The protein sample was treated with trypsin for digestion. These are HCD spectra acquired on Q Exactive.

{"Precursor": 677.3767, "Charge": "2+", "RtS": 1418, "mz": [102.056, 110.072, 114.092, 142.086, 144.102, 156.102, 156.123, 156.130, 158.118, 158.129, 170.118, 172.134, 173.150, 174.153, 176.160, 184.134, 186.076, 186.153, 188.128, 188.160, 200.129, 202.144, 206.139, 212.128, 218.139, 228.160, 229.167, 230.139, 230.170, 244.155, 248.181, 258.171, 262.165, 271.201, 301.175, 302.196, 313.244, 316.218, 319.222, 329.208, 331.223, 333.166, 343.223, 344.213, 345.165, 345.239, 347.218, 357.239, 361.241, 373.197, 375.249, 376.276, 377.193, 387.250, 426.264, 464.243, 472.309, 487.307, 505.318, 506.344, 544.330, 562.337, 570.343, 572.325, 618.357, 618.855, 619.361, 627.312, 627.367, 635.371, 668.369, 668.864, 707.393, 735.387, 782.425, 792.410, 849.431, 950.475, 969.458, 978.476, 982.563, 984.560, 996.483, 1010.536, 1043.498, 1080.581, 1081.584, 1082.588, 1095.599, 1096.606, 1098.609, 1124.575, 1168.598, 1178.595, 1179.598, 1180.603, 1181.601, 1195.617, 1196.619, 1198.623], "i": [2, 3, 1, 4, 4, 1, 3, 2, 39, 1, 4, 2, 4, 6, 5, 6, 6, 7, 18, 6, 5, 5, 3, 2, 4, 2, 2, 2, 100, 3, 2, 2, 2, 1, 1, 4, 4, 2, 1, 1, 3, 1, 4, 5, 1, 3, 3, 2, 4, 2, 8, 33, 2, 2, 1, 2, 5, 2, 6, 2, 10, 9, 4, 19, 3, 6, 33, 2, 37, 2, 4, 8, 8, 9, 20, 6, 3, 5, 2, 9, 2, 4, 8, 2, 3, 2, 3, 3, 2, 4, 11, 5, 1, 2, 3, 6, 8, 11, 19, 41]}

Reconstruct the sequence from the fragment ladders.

In neutral form, the 2+ precursor at m/z 677.3767 has a mass of 1352.739 Da.

From a start of water plus a proton (19.018), the y ions read from the C-terminal end:
y1 376.276: +357.258 = K(+229.16)
y2 505.318: +129.042 = E
y3 562.337: +57.019 = G
y4 619.361: +57.024 = G
y5 782.425: +163.064 = Y
y ion 1010.536: +228.111 = a gap (could be D + L/I, or E + V, or M + P, in either order)
MH+ - last y ion: 343.21 = N with the terminal +229.16

Reading the b ions from the N-terminus, with a proton (1.007) as the start:
b1 344.213: +343.206 = N with the terminal +229.16
b ion 572.325: +228.112 = a gap (could be D + L/I, or E + V, or M + P, in either order)
b ion 735.387: +163.062 = Y
b ion 792.410: +57.023 = G
b ion 849.431: +57.021 = G
b ion 978.476: +129.045 = E
(MH+ - H2O) less the final b ion: 357.26 = K(+229.16)

These singly charged ions give only part of the sequence: [+229.1629]-N<gap 228.112>YGGEK[+229.1629].

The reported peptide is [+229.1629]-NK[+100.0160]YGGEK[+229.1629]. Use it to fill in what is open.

K[+100.0160] accounts for the 228.112 gap (calc. 228.111).
Total: 1352.734 Da calculated, 1352.739 Da from the precursor.

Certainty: 0.90
Assigned peaks: tag ion 230.170; y4 619.361; y1 376.276; y5 782.425; b2 572.325; a2 544.330; b3 735.387; y3 562.337; b6 978.476; a3 707.393; prec-NH3^2 668.864; b4 792.410; y2 505.318; a6 950.475; b1 344.213; prec-H2O^2 668.369; b5 849.431; imm E 102.056; a1 316.218; y6 1010.536; y2-H2O 487.307; y4-H2O^2 301.175